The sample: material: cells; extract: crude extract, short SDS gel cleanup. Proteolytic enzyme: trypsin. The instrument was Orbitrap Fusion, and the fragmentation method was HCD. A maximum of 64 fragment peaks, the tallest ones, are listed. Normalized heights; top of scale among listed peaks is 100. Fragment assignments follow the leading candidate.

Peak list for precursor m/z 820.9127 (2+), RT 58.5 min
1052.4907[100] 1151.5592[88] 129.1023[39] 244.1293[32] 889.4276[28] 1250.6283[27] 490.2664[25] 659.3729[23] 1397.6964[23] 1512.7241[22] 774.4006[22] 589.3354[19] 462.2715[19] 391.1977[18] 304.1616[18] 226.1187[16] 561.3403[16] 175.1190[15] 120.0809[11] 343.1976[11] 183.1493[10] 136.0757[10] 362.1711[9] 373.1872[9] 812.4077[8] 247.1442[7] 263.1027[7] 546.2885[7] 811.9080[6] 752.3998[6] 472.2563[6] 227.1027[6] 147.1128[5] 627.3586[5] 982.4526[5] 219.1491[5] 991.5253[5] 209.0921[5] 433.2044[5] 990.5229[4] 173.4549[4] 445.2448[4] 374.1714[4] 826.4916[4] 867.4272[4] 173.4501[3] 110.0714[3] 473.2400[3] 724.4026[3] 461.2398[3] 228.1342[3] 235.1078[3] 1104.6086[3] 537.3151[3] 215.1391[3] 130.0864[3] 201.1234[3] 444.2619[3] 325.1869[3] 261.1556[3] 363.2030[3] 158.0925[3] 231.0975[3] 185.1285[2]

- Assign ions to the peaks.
    1052.4907 y8
  1151.5592 y9
  244.1293 b2
  889.4276 y7
  1250.6283 y10
  490.2664 b4
  659.3729 y5
  1397.6964 y11
  1512.7241 y12
  774.4006 y6
  589.3354 b5
  462.2715 a4
  391.1977 b3
  304.1616 y2
  226.1187 b2-H2O
  561.3403 a5
  175.1190 y1
  120.0809 imm(F)
  136.0757 imm(Y)
  362.1711 internal DFV
  373.1872 b3-H2O
  812.4077 p-H2O(2+) M+1
  247.1442 internal FV
  263.1027 internal DF
  546.2885 y4
  811.9080 p-H2O(2+)
  752.3998 b6
  472.2563 b4-H2O
  227.1027 b2-NH3
  982.4526 b8
  219.1491 internal FV-CO
  433.2044 y3
  374.1714 b3-NH3
  867.4272 b7
  473.2400 b4-NH3
  724.4026 a6
  461.2398 internal DFVV
  235.1078 internal DF-CO
  363.2030 a3
  158.0925 y1-NH3

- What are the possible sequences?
  1) KDFVVYDDILEER, 0.99

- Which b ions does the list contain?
  b2, b3, b4, b5, b6, b7 and b8.

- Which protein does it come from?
  Membrane protein (SMUL_2650, A0AA86ANE2, Sulfurospirillum multivorans), residues 25 to 37.